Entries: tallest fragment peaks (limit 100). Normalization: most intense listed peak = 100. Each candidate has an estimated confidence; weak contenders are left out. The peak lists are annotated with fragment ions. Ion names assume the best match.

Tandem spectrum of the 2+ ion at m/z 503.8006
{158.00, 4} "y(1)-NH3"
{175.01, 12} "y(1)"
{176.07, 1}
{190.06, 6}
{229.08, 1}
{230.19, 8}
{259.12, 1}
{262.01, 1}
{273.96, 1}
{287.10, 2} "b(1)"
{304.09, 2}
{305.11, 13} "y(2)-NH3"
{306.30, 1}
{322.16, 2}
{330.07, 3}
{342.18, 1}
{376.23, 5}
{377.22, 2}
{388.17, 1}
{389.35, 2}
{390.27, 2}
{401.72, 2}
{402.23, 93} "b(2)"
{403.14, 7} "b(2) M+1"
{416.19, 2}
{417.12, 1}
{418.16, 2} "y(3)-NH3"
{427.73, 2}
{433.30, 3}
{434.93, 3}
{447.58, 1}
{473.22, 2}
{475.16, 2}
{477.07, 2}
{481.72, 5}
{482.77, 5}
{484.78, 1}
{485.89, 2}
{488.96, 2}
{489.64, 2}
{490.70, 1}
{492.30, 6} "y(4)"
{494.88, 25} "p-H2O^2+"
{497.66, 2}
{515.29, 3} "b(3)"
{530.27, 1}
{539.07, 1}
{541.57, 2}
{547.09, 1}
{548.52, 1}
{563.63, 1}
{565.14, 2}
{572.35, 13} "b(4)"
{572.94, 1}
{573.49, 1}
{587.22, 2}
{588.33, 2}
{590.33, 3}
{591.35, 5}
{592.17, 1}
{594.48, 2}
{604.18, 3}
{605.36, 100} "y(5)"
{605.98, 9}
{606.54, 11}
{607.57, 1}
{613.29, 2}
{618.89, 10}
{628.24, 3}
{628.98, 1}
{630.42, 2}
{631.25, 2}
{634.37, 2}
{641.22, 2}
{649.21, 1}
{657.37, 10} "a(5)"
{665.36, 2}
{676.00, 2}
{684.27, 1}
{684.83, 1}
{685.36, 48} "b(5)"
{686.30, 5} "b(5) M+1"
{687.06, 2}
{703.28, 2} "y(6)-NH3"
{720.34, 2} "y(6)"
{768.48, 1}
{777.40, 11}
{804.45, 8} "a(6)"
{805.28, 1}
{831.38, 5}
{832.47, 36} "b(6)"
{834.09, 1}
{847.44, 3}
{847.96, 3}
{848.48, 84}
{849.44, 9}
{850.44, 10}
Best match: (+229.16)-GDIGLFR, 0.99
Formula: C43[13C]4H76N11[15N]O12; Monoisotopic mass: 1005.5810 Da; Precursor mass error: +5.6 ppm; Intensity explained: 57%; Backbone bonds with an ion: 6 of 6; Protein: Alanine--tRNA ligase (alaS, Q8X3W8); Taxon: Escherichia coli

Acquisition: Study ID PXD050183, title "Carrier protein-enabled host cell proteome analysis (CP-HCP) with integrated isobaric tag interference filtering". The sample was prepared from Escherichia coli. DH5-alpha E. coli grown in LB, lysed, trypsin-digested, TMT-labelled and multiplexed with varying carrier proteome and BSA; analysed on Orbitrap Fusion by data-dependent MS2 or SPS-MS3 with real-time search. Sample details: strain: DH5-alpha; material: cell lysate digest; medium: LB broth. Digestion: trypsin. Note that the data were acquired on Orbitrap Fusion with CID fragmentation. Fragment tolerance: 0.5 m/z.